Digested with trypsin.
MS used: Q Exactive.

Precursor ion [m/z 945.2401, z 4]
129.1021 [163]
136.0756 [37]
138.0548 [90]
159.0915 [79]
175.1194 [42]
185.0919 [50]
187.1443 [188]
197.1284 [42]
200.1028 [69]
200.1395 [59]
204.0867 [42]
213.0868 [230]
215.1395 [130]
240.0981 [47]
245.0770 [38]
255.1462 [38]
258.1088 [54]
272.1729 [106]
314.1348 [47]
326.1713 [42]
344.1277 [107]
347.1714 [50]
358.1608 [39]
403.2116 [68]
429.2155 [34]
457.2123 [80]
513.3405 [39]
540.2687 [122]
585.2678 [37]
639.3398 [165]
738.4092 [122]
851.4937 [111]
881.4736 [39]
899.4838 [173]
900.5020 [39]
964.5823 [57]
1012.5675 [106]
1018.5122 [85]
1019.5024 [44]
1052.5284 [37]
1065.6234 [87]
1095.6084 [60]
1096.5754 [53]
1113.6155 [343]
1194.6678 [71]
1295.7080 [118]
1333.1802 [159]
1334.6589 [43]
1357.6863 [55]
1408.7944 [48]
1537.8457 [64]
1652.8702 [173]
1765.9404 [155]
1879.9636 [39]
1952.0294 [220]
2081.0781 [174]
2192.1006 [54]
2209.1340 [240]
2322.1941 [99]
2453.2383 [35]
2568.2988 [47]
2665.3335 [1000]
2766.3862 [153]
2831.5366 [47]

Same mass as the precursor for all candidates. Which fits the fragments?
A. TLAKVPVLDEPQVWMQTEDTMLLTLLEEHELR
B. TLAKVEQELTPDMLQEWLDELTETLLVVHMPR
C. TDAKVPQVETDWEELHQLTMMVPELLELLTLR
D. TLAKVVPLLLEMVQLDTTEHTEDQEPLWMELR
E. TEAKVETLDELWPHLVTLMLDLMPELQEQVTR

B, i.e. TLAKVEQELTPDMLQEWLDELTETLLVVHMPR. Matches (b and y ions) = 3 for A, 29 for B, 1 for C, 3 for D and 1 for E.

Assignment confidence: 99%
Assignments: {"159.0915": "W immonium", "175.1194": "y1", "185.0919": "internal PD-28", "187.1443": "a2", "197.1284": "b2-18", "200.1395": "internal AK", "213.0868": "internal PD", "215.1395": "b2", "240.0981": "internal EQ-18", "245.0770": "internal DE", "255.1462": "y2-17", "258.1088": "internal EQ", "272.1729": "y2", "314.1348": "internal TPD", "344.1277": "internal PDM", "358.1608": "internal LDE", "403.2116": "y3", "429.2155": "internal EWL", "457.2123": "internal PDML", "513.3405": "b5", "540.2687": "y4", "585.2678": "internal PDMLQ", "639.3398": "y5", "738.4092": "y6", "851.4937": "y7", "881.4736": "b8-18", "899.4838": "b8", "964.5823": "y8", "1012.5675": "b9", "1065.6234": "y9", "1095.6084": "b10-18", "1113.6155": "b10", "1194.6678": "y10", "1295.7080": "y11", "1333.1802": "y22(2+)", "1408.7944": "y12", "1537.8457": "y13", "1652.8702": "y14", "1765.9404": "y15", "1952.0294": "y16", "2081.0781": "y17", "2192.1006": "y18-17", "2209.1340": "y18", "2322.1941": "y19", "2453.2383": "y20", "2568.2988": "y21", "2665.3335": "y22", "2766.3862": "y23"}